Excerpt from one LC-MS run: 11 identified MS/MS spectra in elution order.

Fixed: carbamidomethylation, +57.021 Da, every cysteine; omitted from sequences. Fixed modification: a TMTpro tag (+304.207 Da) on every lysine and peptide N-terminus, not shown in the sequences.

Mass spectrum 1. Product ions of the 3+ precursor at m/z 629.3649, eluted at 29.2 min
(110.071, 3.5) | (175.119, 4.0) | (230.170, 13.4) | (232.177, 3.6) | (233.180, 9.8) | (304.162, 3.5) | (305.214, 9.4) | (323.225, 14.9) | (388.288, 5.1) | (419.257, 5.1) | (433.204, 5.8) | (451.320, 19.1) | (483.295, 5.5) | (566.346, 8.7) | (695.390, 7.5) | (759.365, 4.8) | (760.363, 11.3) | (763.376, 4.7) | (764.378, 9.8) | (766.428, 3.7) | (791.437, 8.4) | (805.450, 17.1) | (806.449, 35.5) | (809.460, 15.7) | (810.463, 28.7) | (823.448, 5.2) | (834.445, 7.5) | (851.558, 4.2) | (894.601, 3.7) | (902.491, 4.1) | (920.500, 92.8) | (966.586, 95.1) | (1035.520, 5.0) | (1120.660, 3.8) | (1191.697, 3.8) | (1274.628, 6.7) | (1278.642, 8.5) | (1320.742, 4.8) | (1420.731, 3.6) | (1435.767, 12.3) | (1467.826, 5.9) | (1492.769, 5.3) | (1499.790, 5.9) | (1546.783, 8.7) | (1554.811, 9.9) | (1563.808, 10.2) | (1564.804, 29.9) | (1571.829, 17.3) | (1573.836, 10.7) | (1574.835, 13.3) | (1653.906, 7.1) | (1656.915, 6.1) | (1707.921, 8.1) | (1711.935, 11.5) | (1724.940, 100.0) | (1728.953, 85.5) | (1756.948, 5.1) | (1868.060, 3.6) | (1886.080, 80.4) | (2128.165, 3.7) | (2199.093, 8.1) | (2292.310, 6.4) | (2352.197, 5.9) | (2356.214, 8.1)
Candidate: NKDPGAEDK, probability 99%
Matched peaks: intact tag at 305.21 | b1 at 419.26 | y1 at 451.32 | y2 at 566.35 | y3 at 695.39 | y4 at 766.43 | y5 at 823.45 | b2 at 851.56 | y6-H2O at 902.49 | y6 at 920.50 | b3 at 966.59 | y7 at 1035.52 | b5 at 1120.66 | b6 at 1191.70 | b7 at 1320.74 | b8 at 1435.77 | y8 at 1467.83 | precursor at 1886.08

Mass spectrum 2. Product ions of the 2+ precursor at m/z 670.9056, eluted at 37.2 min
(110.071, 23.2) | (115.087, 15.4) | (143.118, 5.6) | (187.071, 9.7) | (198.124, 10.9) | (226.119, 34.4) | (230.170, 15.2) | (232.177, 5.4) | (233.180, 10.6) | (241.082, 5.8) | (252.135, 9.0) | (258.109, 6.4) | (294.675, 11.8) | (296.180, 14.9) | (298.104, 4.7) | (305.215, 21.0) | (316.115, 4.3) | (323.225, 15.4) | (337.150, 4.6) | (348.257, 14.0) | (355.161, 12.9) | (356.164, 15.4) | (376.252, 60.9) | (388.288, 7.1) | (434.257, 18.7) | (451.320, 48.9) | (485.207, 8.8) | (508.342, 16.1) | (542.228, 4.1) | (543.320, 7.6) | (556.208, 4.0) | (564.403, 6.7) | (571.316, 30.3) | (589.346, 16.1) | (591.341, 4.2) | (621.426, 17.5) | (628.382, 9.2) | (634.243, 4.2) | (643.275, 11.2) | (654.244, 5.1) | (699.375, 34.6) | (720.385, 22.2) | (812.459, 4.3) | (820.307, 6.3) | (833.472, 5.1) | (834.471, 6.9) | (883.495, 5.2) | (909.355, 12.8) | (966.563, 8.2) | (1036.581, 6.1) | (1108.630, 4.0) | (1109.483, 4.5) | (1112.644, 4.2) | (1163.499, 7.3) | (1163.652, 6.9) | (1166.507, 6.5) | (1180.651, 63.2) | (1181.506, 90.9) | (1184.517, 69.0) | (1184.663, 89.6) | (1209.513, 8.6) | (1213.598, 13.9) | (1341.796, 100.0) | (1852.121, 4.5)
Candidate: AGGTEIGK, probability 99%
Matched peaks: intact tag at 305.22 | a1 at 348.26 | b1 at 376.25 | y1 at 451.32 | y2 at 508.34 | b4 at 591.34 | y3 at 621.43 | b5 at 720.39 | b6 at 833.47

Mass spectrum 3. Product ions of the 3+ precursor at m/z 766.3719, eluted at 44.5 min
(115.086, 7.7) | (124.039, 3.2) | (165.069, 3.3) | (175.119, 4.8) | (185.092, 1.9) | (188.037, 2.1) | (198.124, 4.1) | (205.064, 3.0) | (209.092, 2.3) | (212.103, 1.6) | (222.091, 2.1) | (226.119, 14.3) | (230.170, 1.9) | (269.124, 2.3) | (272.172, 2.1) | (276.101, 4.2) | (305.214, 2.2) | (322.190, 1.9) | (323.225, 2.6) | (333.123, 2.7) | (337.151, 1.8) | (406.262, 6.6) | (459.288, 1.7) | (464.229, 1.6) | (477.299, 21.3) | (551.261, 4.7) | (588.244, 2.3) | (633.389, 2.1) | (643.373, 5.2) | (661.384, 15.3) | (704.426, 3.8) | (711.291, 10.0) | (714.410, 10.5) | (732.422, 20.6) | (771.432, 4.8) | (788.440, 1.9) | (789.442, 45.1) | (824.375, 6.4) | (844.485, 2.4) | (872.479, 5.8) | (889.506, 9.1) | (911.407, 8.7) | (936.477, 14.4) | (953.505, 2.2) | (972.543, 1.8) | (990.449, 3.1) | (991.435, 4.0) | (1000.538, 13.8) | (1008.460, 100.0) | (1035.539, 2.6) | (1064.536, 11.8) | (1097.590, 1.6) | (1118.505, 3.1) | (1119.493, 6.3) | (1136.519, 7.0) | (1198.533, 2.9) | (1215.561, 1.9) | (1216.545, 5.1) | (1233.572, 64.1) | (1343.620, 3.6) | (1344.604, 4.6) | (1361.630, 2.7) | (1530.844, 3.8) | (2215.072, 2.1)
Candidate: TAPSAGM[Oxidation]QPQPSLCSSAMR, probability 99%
Matched peaks: y1 at 175.12 | internal-PS at 185.09 | internal-QP-CO at 198.12 | internal-GM[Oxidation] at 205.06 | internal-QP at 226.12 | internal-M[Oxidation]Q at 276.10 | intact tag at 305.21 | internal-GM[Oxidation]Q at 333.12 | b1 at 406.26 | b2-H2O at 459.29 | y4 at 464.23 | b2 at 477.30 | y5 at 551.26 | internal-PSAGM[Oxidation]Q at 588.24 | a4 at 633.39 | b4-H2O at 643.37 | b4 at 661.38 | a5 at 704.43 | y6 at 711.29 | b5-H2O at 714.41 | b5 at 732.42 | b6-H2O at 771.43 | b6 at 789.44 | y7 at 824.38 | b7-CH4SO at 872.48 | y8 at 911.41 | b7 at 936.48 | y9-H2O at 990.45 | y9-NH3 at 991.44 | b8-CH4SO at 1000.54 | y9 at 1008.46 | b8 at 1064.54 | b9-CH4SO at 1097.59 | y10-H2O at 1118.51 | y10-NH3 at 1119.49 | y10 at 1136.52 | y11-H2O at 1215.56 | y11-NH3 at 1216.55 | y11 at 1233.57 | y12-H2O at 1343.62 | y12-NH3 at 1344.60 | y12 at 1361.63

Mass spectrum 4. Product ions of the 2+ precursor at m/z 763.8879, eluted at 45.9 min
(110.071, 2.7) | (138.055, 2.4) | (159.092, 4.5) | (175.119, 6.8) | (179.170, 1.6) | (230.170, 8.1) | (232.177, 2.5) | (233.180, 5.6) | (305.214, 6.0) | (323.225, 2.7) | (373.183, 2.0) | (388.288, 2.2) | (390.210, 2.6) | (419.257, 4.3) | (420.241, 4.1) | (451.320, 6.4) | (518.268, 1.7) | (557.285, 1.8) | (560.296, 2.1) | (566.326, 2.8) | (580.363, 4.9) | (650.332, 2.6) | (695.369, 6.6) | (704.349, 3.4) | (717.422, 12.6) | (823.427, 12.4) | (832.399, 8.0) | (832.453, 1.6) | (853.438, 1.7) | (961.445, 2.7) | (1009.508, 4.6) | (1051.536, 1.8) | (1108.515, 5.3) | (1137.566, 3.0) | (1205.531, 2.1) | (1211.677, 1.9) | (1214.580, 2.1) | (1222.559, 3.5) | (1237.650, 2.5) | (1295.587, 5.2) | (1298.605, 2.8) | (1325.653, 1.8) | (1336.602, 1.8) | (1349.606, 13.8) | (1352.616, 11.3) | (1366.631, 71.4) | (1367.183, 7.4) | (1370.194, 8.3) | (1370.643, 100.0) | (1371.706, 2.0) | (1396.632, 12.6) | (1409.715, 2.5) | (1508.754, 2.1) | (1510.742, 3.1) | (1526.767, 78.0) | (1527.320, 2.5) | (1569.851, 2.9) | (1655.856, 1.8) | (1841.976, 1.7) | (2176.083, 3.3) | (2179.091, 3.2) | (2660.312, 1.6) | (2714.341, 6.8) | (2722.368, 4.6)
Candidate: NFEQWQSQR, probability 90%
Matched peaks: W immonium at 159.09 | y1 at 175.12 | intact tag at 305.21 | y3-NH3 at 373.18 | y3 at 390.21 | b1 at 419.26 | y4 at 518.27 | b2 at 566.33 | b3 at 695.37 | y5 at 704.35 | b4 at 823.43 | y6 at 832.40 | y7 at 961.45 | b5 at 1009.51 | y8 at 1108.52 | b6 at 1137.57 | precursor at 1526.77

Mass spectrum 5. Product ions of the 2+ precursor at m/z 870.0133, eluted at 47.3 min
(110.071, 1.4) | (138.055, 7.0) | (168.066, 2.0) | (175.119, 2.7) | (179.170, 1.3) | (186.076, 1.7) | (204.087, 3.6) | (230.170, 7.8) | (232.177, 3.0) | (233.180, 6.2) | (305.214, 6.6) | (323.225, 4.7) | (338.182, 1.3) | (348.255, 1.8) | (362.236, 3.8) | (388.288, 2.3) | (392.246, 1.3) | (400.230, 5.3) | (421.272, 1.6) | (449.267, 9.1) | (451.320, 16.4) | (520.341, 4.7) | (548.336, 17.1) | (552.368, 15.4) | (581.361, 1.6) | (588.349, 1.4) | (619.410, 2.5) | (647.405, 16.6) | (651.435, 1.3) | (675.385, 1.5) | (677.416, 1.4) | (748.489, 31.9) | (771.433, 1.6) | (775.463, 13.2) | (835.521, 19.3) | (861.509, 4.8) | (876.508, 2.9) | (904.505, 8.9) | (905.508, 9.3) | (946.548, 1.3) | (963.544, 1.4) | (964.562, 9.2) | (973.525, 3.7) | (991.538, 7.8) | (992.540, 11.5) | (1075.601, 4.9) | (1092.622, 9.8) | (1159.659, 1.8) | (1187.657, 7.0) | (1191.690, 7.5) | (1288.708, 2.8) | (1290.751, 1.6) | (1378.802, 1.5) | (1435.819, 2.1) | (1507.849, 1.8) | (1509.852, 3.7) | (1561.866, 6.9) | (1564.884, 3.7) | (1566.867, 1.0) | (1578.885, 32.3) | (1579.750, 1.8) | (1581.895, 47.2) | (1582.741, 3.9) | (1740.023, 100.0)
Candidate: GSVVQESPVTK, probability 99%
Matched peaks: intact tag at 305.21 | b1 at 362.24 | a2 at 421.27 | b2 at 449.27 | y1 at 451.32 | a3 at 520.34 | b3 at 548.34 | y2 at 552.37 | a4 at 619.41 | b4 at 647.41 | y3 at 651.44 | y4 at 748.49 | b5 at 775.46 | y5 at 835.52 | a6 at 876.51 | b6 at 904.51 | b6 iso1 at 905.51 | y6-H2O at 946.55 | a7 at 963.54 | y6 at 964.56 | b7-H2O at 973.53 | b7 at 991.54 | y7-NH3 at 1075.60 | y7 at 1092.62 | a9 at 1159.66 | b9 at 1187.66 | y8 at 1191.69 | b10 at 1288.71 | y9 at 1290.75

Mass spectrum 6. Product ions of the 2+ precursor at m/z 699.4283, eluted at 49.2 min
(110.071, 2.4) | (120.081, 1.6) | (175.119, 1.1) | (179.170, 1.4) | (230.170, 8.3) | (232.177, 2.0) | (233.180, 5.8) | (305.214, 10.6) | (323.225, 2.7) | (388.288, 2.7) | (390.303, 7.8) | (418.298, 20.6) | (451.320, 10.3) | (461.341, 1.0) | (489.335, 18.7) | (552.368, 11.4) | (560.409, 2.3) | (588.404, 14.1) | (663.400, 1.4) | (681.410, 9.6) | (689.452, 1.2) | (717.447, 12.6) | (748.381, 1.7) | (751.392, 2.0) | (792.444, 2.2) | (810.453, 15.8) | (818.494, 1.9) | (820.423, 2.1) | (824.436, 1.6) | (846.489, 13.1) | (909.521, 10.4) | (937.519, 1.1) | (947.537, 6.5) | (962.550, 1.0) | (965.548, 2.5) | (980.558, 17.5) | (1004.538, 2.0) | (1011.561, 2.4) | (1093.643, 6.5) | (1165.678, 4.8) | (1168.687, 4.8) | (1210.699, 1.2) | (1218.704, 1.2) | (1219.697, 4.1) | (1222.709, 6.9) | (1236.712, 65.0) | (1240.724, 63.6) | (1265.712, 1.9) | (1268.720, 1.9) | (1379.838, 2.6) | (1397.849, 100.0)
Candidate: LAVEETK, probability 99%
Matched peaks: intact tag at 305.21 | a1 at 390.30 | b1 at 418.30 | y1 at 451.32 | a2 at 461.34 | b2 at 489.34 | y2 at 552.37 | a3 at 560.41 | b3 at 588.40 | y3-H2O at 663.40 | y3 at 681.41 | a4 at 689.45 | b4 at 717.45 | y4-H2O at 792.44 | y4 at 810.45 | a5 at 818.49 | b5 at 846.49 | y5 at 909.52 | b6 at 947.54 | y6-H2O at 962.55 | y6 at 980.56 | precursor at 1397.85

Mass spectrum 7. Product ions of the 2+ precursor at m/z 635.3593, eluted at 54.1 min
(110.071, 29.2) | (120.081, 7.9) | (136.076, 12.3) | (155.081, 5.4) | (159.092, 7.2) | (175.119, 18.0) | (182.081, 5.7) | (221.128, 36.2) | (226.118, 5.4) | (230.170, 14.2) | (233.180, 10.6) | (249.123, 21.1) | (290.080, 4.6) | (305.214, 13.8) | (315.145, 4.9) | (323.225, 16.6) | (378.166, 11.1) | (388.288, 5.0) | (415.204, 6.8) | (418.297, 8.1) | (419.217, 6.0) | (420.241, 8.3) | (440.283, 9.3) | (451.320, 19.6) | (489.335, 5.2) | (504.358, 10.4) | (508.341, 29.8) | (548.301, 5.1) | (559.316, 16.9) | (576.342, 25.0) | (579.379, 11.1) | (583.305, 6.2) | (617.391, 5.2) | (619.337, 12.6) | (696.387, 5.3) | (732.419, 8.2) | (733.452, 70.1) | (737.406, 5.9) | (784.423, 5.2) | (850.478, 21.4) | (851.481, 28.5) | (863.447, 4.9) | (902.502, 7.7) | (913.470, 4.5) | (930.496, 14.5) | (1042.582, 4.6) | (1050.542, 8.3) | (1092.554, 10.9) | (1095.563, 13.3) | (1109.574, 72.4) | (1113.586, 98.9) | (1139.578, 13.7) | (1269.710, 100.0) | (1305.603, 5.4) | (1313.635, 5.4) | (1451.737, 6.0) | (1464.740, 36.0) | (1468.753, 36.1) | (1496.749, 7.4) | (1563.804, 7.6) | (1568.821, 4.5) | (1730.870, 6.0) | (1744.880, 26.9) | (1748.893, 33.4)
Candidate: DGAAILSYR, probability 90%
Matched peaks: Y immonium at 136.08 | y1 at 175.12 | intact tag at 305.21 | b1 at 420.24 | b3 at 548.30 | b4 at 619.34 | b5 at 732.42 | y8 at 850.48 | precursor at 1269.71

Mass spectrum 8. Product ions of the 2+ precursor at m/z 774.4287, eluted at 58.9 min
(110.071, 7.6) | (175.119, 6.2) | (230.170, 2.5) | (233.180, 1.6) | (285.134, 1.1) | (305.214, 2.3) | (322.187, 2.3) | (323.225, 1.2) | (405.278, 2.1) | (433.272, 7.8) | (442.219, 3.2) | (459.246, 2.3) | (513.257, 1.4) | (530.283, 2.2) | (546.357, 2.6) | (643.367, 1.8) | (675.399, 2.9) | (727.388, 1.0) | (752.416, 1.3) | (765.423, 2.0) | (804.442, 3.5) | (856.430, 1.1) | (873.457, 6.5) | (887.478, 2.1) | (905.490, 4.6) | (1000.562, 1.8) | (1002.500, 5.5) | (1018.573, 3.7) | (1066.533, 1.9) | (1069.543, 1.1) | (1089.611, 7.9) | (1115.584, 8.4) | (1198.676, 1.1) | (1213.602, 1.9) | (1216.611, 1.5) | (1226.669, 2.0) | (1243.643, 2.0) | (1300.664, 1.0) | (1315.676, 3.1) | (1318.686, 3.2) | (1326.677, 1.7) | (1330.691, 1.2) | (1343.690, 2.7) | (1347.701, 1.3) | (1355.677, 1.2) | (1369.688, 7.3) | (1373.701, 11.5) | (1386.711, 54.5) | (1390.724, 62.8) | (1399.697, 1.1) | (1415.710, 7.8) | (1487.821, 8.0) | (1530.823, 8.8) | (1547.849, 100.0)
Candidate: QIEETLAHFR, probability 99%
Matched peaks: H immonium at 110.07 | y1 at 175.12 | intact tag at 305.21 | y2 at 322.19 | a1 at 405.28 | b1 at 433.27 | y3-NH3 at 442.22 | y3 at 459.25 | y4-NH3 at 513.26 | y4 at 530.28 | b2 at 546.36 | y5 at 643.37 | b3 at 675.40 | y6-NH3 at 727.39 | precursor-H2O²⁺ at 765.42 | b4 at 804.44 | y7-NH3 at 856.43 | y7 at 873.46 | b5-H2O at 887.48 | b5 at 905.49 | b6-H2O at 1000.56 | y8 at 1002.50 | b6 at 1018.57 | b7 at 1089.61 | y9 at 1115.58 | a8 at 1198.68 | b8 at 1226.67 | precursor at 1547.85

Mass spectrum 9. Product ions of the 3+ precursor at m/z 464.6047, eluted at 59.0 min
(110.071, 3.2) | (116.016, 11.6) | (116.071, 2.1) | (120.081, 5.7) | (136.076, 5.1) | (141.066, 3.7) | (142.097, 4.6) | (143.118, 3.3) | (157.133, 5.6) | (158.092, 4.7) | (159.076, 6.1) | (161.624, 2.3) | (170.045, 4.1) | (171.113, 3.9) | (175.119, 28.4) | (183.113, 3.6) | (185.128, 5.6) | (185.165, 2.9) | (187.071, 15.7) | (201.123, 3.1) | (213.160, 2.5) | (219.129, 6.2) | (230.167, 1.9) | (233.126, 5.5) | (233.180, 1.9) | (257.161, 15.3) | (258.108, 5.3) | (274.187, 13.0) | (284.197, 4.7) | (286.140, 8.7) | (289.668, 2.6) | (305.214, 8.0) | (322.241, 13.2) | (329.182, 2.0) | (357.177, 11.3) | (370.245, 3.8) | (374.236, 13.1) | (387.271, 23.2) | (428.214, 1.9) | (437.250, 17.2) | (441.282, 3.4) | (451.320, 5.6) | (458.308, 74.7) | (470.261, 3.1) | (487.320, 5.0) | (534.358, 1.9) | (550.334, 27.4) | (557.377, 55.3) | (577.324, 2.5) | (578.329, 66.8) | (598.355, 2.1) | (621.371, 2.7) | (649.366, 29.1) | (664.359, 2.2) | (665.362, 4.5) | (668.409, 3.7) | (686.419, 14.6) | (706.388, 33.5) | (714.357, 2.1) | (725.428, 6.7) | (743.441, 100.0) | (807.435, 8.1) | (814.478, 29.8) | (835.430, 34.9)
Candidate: CIAGEVAIVR, probability 99%
Matched peaks: internal-VA-CO at 143.12 | internal-IA-CO at 157.13 | y1-NH3 at 158.09 | internal-GE-CO at 159.08 | internal-VA at 171.11 | y1 at 175.12 | internal-IA at 185.13 | internal-IV-CO at 185.17 | internal-GE at 187.07 | internal-IV at 213.16 | y2-NH3 at 257.16 | internal-AGE at 258.11 | y2 at 274.19 | internal-VAI at 284.20 | internal-GEV at 286.14 | intact tag at 305.21 | internal-AGEV at 357.18 | y3-NH3 at 370.25 | y3 at 387.27 | a1 at 437.25 | y4-NH3 at 441.28 | y4 at 458.31 | a2 at 550.33 | y5 at 557.38 | b2 at 578.33 | a3 at 621.37 | b3 at 649.37 | y6-H2O at 668.41 | y6 at 686.42 | b4 at 706.39 | y7-H2O at 725.43 | y7 at 743.44 | a5 at 807.44 | y8 at 814.48 | b5 at 835.43

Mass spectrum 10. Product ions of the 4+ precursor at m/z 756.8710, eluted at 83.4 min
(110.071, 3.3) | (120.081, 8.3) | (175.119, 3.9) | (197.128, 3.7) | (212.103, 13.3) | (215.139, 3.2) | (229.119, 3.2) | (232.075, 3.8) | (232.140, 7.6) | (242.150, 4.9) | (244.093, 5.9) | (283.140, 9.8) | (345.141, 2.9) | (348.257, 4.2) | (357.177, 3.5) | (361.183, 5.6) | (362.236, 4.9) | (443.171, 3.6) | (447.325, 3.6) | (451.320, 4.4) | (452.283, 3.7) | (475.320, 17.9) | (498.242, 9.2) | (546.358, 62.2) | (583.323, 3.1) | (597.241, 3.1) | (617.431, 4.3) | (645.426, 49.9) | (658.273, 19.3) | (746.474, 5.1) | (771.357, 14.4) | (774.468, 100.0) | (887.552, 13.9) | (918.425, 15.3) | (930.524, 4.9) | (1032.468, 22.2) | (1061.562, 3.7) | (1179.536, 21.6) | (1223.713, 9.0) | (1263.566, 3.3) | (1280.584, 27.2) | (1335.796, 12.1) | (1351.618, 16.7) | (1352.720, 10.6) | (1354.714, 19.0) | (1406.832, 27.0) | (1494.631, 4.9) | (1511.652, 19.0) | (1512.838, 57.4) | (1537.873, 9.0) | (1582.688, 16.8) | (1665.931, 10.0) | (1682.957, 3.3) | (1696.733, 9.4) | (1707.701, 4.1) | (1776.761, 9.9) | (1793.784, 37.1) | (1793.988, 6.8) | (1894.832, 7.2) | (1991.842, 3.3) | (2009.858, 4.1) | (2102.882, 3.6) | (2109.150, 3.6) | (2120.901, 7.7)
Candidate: GIAVEIQDTPNACATFNFLCHEGR, probability 99%
Matched peaks: H immonium at 110.07 | F immonium at 120.08 | y1 at 175.12 | internal-PN at 212.10 | internal-VE at 229.12 | internal-AC at 232.08 | y2 at 232.14 | internal-IQ at 242.15 | internal-QD at 244.09 | internal-PNA at 283.14 | internal-QDT at 345.14 | internal-IQD at 357.18 | y3 at 361.18 | b1 at 362.24 | internal-PNAC at 443.17 | a2 at 447.33 | b2 at 475.32 | y4 at 498.24 | b3 at 546.36 | a4 at 617.43 | b4 at 645.43 | y5 at 658.27 | a5 at 746.47 | y6 at 771.36 | b5 at 774.47 | b6 at 887.55 | y7 at 918.43 | y8 at 1032.47 | y9 at 1179.54 | y10-NH3 at 1263.57 | y10 at 1280.58 | y11 at 1351.62 | y12-NH3 at 1494.63 | y12 at 1511.65 | y13 at 1582.69 | y14 at 1696.73 | y15-NH3 at 1776.76 | y15 at 1793.78 | y16 at 1894.83 | y17-H2O at 1991.84 | y17 at 2009.86 | y18-NH3 at 2120.90

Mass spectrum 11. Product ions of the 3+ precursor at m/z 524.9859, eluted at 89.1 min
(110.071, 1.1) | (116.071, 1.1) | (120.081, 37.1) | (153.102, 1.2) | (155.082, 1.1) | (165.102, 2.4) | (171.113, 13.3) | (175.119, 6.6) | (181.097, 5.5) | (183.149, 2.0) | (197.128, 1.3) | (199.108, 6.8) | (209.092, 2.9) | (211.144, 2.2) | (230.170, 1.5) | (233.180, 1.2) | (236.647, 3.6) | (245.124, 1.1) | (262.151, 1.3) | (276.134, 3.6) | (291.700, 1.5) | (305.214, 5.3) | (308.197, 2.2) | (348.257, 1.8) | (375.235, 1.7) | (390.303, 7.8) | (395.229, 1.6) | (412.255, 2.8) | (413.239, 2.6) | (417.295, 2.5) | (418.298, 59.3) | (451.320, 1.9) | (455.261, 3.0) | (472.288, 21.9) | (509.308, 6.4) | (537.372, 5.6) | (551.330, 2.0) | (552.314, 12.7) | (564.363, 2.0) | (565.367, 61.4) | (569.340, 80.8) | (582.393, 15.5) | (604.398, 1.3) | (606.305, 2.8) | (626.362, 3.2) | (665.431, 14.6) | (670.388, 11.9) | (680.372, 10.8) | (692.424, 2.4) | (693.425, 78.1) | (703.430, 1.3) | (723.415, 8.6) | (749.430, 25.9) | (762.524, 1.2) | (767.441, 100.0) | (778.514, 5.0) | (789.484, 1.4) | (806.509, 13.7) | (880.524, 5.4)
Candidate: LFQLPTPPLSR, probability 99%
Matched peaks: F immonium at 120.08 | internal-PT-CO at 171.11 | y1 at 175.12 | internal-PT-H2O at 181.10 | internal-LP-CO at 183.15 | internal-PT at 199.11 | internal-LP at 211.14 | y4²⁺ at 236.65 | y2-NH3 at 245.12 | y2 at 262.15 | internal-FQ at 276.13 | intact tag at 305.21 | internal-PPL at 308.20 | y3 at 375.24 | a1 at 390.30 | internal-PPLS at 395.23 | b1 at 418.30 | y4-NH3 at 455.26 | y4 at 472.29 | a2 at 537.37 | y5-H2O at 551.33 | y5-NH3 at 552.31 | b2 at 565.37 | y5 at 569.34 | a3 at 665.43 | y6 at 670.39 | b3 at 693.43 | y7-H2O at 749.43 | y7 at 767.44 | a4 at 778.51 | b4-NH3 at 789.48 | b4 at 806.51 | y8 at 880.52

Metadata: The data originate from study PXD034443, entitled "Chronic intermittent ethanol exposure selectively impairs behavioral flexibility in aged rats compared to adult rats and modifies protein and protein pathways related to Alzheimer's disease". Taxonomy: Rattus norvegicus. Recorded for this sample: material: hippocampus; time: aged (70 weeks old at start); tmt mix: ethanol gavage and water gavage rats; fraction: 1. Proteolysis: trypsin. Data acquired on Q Exactive HF.